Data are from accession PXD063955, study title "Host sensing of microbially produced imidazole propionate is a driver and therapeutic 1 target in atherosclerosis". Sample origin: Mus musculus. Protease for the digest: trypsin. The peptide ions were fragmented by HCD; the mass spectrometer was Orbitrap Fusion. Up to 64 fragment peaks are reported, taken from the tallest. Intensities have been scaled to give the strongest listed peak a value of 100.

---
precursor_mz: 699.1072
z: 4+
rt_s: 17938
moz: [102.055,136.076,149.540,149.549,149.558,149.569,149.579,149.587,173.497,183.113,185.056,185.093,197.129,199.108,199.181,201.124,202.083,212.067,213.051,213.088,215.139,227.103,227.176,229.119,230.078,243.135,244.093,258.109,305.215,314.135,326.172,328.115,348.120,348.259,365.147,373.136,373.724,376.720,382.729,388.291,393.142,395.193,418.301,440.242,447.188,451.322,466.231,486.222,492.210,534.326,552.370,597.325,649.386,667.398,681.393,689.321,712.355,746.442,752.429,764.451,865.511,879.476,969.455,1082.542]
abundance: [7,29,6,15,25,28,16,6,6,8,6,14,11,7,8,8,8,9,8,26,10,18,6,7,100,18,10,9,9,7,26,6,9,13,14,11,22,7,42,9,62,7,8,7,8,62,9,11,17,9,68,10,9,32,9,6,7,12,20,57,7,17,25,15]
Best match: DNYVPEVSALDQEIIEVDPDTK(+304.21), high
Modified residues: a TMTpro tag on K22 | Calculated mass: 2792.3928 Da | Error: +2.5 ppm | Bond coverage: 8 of 21 | Protein's organism: Mus musculus | Measured neutral mass: 2792.400 Da | Residues whose order the peaks leave open: D1-N2, P5-V17
Fragment matches:
* 102.055 = immonium E
* 136.076 = immonium Y
* 185.093 = int DP-CO
* 197.129 = int VP
* 199.108 = int PE-CO
* 199.181 = int II-CO
* 201.124 = int EV-CO
* 202.083 = a2
* 212.067 = b2-H2O
* 213.051 = b2-NH3
* 213.088 = int DP
* 215.139 = int EI-CO
* 227.103 = int PE
* 227.176 = int II
* 229.119 = int EV
* 230.078 = b2
* 243.135 = int EI
* 244.093 = int DQ
* 258.109 = int QE
* 305.215 = intact tag
* 314.135 = int PDT
* 326.172 = int VPE
* 328.115 = int DPD
* 365.147 = a3
* 373.136 = int DQE
* 373.724 = y4-H2O^2+
* 382.729 = y4^2+
* 393.142 = b3
* 440.242 = y5^2+
* 451.322 = y1
* 486.222 = int LDQE
* 492.210 = b4
* 552.370 = y2
* 597.325 = int PEVSAL
* 649.386 = y3-H2O
* 667.398 = y3
* 746.442 = y4-H2O
* 764.451 = y4
* 879.476 = y5